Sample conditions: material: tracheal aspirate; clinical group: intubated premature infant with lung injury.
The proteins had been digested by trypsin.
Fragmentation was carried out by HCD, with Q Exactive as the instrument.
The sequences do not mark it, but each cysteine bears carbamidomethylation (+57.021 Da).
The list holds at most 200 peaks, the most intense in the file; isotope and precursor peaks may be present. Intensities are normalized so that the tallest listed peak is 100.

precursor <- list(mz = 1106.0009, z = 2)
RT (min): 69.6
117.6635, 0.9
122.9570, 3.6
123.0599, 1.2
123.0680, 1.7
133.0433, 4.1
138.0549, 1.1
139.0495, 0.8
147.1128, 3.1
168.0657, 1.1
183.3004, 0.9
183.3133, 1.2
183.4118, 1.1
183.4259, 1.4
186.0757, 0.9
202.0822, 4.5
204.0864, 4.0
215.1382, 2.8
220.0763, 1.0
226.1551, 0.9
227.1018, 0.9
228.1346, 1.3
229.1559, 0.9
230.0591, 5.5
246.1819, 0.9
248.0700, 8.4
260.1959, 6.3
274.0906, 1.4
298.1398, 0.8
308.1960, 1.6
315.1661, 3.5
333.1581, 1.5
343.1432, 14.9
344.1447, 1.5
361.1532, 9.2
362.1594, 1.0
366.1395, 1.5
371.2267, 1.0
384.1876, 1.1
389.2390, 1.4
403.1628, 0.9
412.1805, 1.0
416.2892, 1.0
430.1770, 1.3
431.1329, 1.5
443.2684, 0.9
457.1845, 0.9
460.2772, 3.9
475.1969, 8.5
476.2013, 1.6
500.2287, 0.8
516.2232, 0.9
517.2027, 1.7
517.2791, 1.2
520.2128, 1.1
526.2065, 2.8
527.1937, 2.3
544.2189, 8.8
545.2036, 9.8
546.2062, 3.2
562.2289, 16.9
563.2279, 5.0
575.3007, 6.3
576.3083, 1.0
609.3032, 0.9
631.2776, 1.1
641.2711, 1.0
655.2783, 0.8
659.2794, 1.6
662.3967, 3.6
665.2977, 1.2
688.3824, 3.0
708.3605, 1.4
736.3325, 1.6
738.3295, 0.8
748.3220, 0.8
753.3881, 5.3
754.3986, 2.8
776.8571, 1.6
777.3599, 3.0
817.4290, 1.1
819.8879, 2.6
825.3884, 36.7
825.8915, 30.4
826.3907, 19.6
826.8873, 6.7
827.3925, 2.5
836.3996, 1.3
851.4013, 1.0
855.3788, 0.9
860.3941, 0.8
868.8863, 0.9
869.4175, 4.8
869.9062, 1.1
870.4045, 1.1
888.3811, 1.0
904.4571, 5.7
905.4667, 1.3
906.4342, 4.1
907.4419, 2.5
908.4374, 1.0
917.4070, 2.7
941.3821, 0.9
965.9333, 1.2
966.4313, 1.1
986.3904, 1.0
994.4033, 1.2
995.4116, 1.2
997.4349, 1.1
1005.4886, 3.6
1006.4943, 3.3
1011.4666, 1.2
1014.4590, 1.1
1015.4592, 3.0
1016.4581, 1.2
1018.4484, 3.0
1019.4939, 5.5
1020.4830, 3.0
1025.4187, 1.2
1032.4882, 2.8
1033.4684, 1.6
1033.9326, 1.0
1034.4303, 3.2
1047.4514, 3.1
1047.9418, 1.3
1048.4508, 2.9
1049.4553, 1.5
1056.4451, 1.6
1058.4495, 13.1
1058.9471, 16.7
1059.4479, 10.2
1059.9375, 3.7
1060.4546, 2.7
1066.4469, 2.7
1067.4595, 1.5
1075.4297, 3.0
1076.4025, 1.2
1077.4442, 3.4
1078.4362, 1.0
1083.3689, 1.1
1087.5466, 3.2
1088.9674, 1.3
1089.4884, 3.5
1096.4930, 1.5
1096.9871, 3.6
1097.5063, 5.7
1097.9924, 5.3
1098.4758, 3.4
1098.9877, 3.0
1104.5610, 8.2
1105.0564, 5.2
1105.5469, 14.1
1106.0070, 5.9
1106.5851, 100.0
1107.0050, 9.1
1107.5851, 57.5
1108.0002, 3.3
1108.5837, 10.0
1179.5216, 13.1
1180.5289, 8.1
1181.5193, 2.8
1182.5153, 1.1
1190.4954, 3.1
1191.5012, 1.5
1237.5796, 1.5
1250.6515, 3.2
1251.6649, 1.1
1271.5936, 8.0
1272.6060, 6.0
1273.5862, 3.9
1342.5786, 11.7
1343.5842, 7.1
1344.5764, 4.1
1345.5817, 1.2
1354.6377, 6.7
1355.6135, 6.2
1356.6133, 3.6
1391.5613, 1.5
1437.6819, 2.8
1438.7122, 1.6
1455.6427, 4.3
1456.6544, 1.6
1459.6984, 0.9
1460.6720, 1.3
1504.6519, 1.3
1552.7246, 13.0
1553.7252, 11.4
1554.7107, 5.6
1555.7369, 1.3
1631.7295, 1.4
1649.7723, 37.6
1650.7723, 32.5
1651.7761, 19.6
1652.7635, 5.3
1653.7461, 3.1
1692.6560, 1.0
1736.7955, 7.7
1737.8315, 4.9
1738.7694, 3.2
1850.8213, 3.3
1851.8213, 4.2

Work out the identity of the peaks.
y1 +K at 147.11; y2 +L at 260.20; y3 +E at 389.24; y4 +A at 460.28; y5 +D at 575.30; y6 +I at 688.38; y7 +E at 817.43; y8 +S at 904.46; y9 +D at 1019.49; y10 +C at 1179.52; y11 +Y at 1342.58; y12 +L at 1455.64; y13 +P at 1552.72; y13^2 at 776.86; y14 +P at 1649.77; y14^2 at 825.39; y15 +S at 1736.80; y16 +N at 1850.82; b2 +CS at 248.07; b3 +I at 361.15; b4 +N at 475.20; b5 +S at 562.23; b6 +P at 659.28; b8 +PL at 869.42; b9 +Y at 1032.49; y3-H2O at 371.23; y15-NH3^2 at 860.39; y16-NH3^2 at 917.41; b2-H2O at 230.06; b3-H2O at 343.14; b4-H2O at 457.18; b5-H2O at 544.22; b5-NH3 at 545.20; b6-H2O at 641.27; b7-H2O at 738.33; b8-H2O at 851.40; b9-H2O at 1014.46; b9-NH3 at 1015.46; a1 at 133.04; a2 at 220.08; a3 at 333.16; precursor-H2O^2 at 1096.99; internal NS at 202.08; internal IN at 228.13; internal PPL at 308.20; internal SIN at 315.17; b3-H2O 13C at 344.14; b3 13C at 362.16; b4 13C at 476.20; b5-NH3 13C at 546.21; b5 13C at 563.23; y5 13C at 576.31; y14^2 13C at 825.89; y14^2 13C2 at 826.39; y14^2 13C3 at 826.89; y8 13C at 905.47; b9-NH3 13C at 1016.46; y10 13C at 1180.53; y11 13C at 1343.58; y11 13C2 at 1344.58; y11 13C3 at 1345.58; y12 13C at 1456.65; y13 13C at 1553.73; y14 13C at 1650.77; y14 13C2 at 1651.78; y16 13C at 1851.82

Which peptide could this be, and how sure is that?
CSINSPPLYCDSEIDAELK
Probability: 99%

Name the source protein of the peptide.
Vitamin D-binding protein (GC, P02774), residues 453 to 471.